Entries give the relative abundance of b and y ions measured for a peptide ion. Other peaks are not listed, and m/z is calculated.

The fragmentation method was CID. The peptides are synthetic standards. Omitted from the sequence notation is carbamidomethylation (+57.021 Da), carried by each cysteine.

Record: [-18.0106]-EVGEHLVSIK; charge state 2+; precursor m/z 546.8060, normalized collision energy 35
211.108 5 b_2
260.197 22 y_2
268.129 4 b_3
324.161 4 b_6++
347.229 72 y_3
348.724 32 y_6++
373.695 6 b_7++
397.172 4 b_4
413.245 9 y_7++
417.211 11 b_8++
441.756 39 y_8++
446.297 57 y_4
473.753 4 b_9++
491.290 11 y_9++
534.231 68 b_5
559.381 43 y_5
647.315 69 b_6
696.440 74 y_6
746.383 100 b_7
825.483 6 y_7
833.415 28 b_8
882.504 4 y_8
946.499 20 b_9

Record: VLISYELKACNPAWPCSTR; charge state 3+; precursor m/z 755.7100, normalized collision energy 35
310.645 8 y_5++
326.244 4 b_3
363.199 1 y_3
403.684 7 y_6++
413.276 3 b_4
487.729 16 y_8++
523.229 3 y_4
544.751 8 y_9++
576.339 6 b_5
589.318 4 b_10++
620.282 100 y_5
624.766 9 y_10++
646.339 10 b_11++
660.285 8 y_11++
694.866 4 b_12++
705.382 7 b_6
724.332 12 y_12++
730.384 30 b_13++
780.874 10 y_13++
806.361 45 y_6
818.466 11 b_7
823.424 47 b_14++
845.395 22 y_14++
871.950 2 b_15++
877.398 5 y_7
926.927 21 y_15++
946.561 6 b_8
951.966 1 b_16++
970.443 56 y_16++
974.451 13 y_8
995.482 1 b_17++
1017.598 4 b_9
1026.985 66 y_17++
1046.005 1 b_18++
1083.527 1 y_18++
1088.494 3 y_9
1177.629 7 b_10
1248.525 1 y_10
1291.672 11 b_11
1319.562 1 y_11
1459.761 6 b_13
1645.841 3 b_14

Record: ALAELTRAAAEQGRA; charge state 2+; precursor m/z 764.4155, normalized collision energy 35
256.166 1 b_3
413.743 2 b_8++
431.236 15 y_4
560.279 3 y_5
631.316 5 y_6
702.353 10 y_7
719.892 15 b_14++
728.897 100 y_14++
755.441 11 b_7
826.478 6 b_8
897.515 3 b_9
968.552 7 b_10
1097.595 23 b_11
1225.654 3 b_12
1282.675 2 b_13

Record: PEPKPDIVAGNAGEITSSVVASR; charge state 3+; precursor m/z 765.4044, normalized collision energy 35
226.629 2 b_4++
227.103 4 b_2
262.151 5 y_2
324.155 1 b_3
333.188 13 y_3
403.722 1 y_8++
432.257 20 y_4
438.745 1 b_8++
452.250 4 b_4
460.264 5 y_9++
474.263 4 b_9++
502.774 2 b_10++
524.785 2 y_10++
531.325 15 y_5
549.303 2 b_5
553.296 3 y_11++
559.796 12 b_11++
588.815 4 y_12++
595.314 39 b_12++
618.357 28 y_6
623.825 11 b_13++
645.836 4 y_13++
664.330 7 b_6
674.347 6 y_14++
688.346 72 b_14++
705.389 54 y_7
709.865 10 y_15++
744.888 88 b_15++
759.400 1 y_16++
777.414 11 b_7
795.412 26 b_16++
806.437 100 y_8
815.942 2 y_17++
838.928 13 b_17++
873.455 10 y_18++
876.483 18 b_8
882.444 5 b_18++
919.521 54 y_9
921.981 13 y_19++
931.978 14 b_19++
947.520 12 b_9
981.513 22 b_20++
986.029 1 y_20++
1004.541 9 b_10
1017.031 6 b_21++
1034.555 36 y_21++
1048.563 19 y_10
1060.547 8 b_22++
1105.585 46 y_11
1118.584 7 b_11
1176.622 7 y_12
1189.621 5 b_12
1246.643 3 b_13
1290.665 2 y_13
1347.686 3 y_14
1375.685 3 b_14
1418.723 1 y_15

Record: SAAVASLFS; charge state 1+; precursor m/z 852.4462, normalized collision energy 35
329.182 1 b_4
400.219 6 b_5
453.234 1 y_4
487.251 7 b_6
524.271 5 y_5
600.335 48 b_7
623.340 6 y_6
694.377 5 y_7
747.404 100 b_8
765.414 1 y_8

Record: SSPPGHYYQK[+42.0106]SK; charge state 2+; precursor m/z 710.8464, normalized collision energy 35
623.814 100 y_10++
667.330 2 y_11++
695.372 2 y_5
858.436 2 y_6
995.495 1 y_7
1052.516 1 y_8
1149.569 4 y_9

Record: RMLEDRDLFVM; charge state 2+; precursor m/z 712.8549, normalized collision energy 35
249.127 5 y_2
288.149 1 b_2
401.233 12 b_3
458.719 100 b_7++
509.279 2 y_4
512.742 6 y_8++
515.261 11 b_8++
530.276 33 b_4
569.284 5 y_9++
588.795 42 b_9++
624.306 33 y_5
634.804 3 y_10++
638.329 64 b_10++
645.302 74 b_5
780.407 61 y_6
801.404 2 b_6
895.434 33 y_7
916.431 4 b_7
1137.561 5 y_9
1176.583 2 b_9
1268.601 13 y_10

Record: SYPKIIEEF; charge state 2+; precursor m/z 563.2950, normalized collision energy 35
166.086 6 y_1
251.103 28 b_2
295.129 4 y_2
424.171 8 y_3
438.247 57 y_7++
476.250 1 b_4
480.755 10 b_8++
519.779 1 y_8++
537.255 3 y_4
589.334 3 b_5
650.340 2 y_5
702.419 18 b_6
778.435 1 y_6
831.461 12 b_7
875.487 100 y_7
960.504 21 b_8

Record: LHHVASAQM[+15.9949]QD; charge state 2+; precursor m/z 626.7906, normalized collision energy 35
251.150 2 b_2
262.103 6 y_2
279.661 3 b_5++
388.209 6 b_3
409.139 18 y_3
487.278 8 b_4
496.243 24 b_9++
501.719 12 y_9++
537.197 5 y_4
558.315 24 b_5
560.272 100 b_10++
570.249 4 y_10++
645.347 12 b_6
695.266 16 y_6
716.384 5 b_7
766.304 8 y_7
844.442 27 b_8
865.372 3 y_8
991.478 29 b_9
1002.431 11 y_9